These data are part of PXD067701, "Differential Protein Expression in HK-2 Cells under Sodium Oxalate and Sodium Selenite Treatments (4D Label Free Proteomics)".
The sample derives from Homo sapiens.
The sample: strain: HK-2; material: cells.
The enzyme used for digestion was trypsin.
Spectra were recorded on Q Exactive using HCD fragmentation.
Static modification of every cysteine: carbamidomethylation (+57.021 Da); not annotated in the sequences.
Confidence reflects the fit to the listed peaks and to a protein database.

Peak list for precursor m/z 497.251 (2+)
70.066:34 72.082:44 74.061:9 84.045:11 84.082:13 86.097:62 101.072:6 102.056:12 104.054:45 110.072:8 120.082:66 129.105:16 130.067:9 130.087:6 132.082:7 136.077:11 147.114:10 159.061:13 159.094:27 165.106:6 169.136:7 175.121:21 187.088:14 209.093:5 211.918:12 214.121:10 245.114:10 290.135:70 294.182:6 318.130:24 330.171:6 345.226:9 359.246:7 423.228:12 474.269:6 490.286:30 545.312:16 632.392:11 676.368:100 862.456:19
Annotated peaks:
* 86.097 = imm(L/I)
* 104.054 = imm(M)
* 159.094 = imm(W)
* 175.121 = y1
* 290.135 = a2
* 318.130 = b2
* 330.171 = y5-NH3^2
* 359.246 = y3
* 490.286 = y4
* 676.368 = y5
* 862.456 = y6
Match: MWWMLAR
P(correct): 98%
Close rivals: none close
Modifications: none | Monoisotopic mass: 992.4724 Da | Share of listed intensity explained: 51% | Specificity: one end was not made by the enzyme | Order taken from the database: L5-A6